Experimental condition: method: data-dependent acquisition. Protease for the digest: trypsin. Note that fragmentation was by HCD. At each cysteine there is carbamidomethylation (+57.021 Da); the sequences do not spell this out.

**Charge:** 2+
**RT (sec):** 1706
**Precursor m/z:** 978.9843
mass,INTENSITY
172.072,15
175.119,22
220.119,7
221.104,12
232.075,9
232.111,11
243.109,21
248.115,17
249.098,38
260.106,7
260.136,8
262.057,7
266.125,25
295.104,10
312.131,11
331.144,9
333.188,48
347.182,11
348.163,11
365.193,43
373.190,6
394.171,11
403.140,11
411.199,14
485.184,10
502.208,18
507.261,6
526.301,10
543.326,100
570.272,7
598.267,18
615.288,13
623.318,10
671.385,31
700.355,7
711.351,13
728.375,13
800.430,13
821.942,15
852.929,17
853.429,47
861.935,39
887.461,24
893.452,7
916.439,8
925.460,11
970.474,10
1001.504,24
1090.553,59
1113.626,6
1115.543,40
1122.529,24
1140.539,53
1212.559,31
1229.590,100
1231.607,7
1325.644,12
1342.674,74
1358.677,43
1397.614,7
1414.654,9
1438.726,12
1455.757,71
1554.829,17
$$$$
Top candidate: GNACVILNNNSEQPIGTR
How sure: toss-up
Other possibilities: GNACVLLNNNSEQPIGTR (toss-up)
Leucine and isoleucine cannot be told apart here.
Explained peaks for the first candidate: 543.326 y5, 1229.590 y11, 1342.674 y12, 1455.757 y13, 333.188 y3, 1115.543 y10, 1212.559 y11-17, 671.385 y6, 1001.504 y9, 887.461 y8, 175.119 y1, 243.109 b3, 598.267 b6-17, 502.208 b5, 1554.829 y14, 172.072 b2, 615.288 b6, 728.375 b7, 711.351 b7-17, 800.430 y7, 1325.644 y12-17, 1438.726 y13-17, 232.111 internal-CV-28, 403.140 b4, 970.474 prec-17^2, 485.184 b5-17, 526.301 y5-17, 331.144 internal-ACV, 232.075 internal-AC, 893.452 y16^2, 1397.614 b13-17, 260.106 internal-CV, 373.190 internal-CVI